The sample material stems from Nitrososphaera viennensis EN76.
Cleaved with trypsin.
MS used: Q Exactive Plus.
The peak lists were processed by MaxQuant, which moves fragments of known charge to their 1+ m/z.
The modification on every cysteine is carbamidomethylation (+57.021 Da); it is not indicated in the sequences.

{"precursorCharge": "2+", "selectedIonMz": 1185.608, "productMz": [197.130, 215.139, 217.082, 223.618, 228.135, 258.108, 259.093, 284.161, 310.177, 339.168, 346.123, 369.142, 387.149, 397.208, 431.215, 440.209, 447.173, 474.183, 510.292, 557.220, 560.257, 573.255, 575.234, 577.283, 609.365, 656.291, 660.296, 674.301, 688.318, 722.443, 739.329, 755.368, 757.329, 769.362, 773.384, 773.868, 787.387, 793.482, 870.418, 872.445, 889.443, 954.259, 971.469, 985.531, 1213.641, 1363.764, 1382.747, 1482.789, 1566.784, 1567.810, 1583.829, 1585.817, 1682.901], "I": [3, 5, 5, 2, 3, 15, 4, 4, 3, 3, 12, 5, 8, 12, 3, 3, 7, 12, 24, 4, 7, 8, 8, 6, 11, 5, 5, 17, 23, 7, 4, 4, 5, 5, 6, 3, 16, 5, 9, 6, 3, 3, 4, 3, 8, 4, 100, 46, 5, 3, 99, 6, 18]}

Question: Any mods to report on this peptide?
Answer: No reportable modification.

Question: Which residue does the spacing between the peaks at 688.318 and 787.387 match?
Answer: The distance between the peaks is 99.069, which fits the residue mass of valine (V), 99.068.

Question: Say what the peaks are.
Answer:
  310.177 y2 +YK
  397.208 y3 +S
  510.292 y4 +L
  609.365 y5 +V
  722.443 y6 +L
  793.482 y7 +A
  1213.641 y11
  1482.789 y14 +TPA
  1583.829 y15 +T
  1682.901 y16 +V
  215.139 b2 +IT
  431.215 b4 +SE
  560.257 b5 +E
  688.318 b6 +Q
  787.387 b7 +V
  1566.784 y15-NH3
  197.130 b2-H2O
  284.161 b3-H2O
  769.362 b7-H2O
  870.418 b8-H2O
  971.469 b9-H2O
  217.082 internal SE
  228.135 internal QV
  258.108 internal EQ
  259.093 internal EE
  346.123 internal SEE
  369.142 internal EEQ-H2O
  387.149 internal EEQ
  447.173 internal TSEE
  474.183 internal SEEQ

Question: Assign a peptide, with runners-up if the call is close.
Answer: ITSEEQVTTPAGTFDALVLSYK (confidence 99%)

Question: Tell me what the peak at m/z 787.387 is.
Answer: Assignment for m/z 787.387: b7, i.e. the first 7 residues (ITSEEQV), charge 1+.

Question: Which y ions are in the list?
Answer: y2, y3, y4, y5, y6, y7, y11, y14, y15 and y16.

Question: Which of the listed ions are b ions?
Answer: b2, b4, b5, b6 and b7.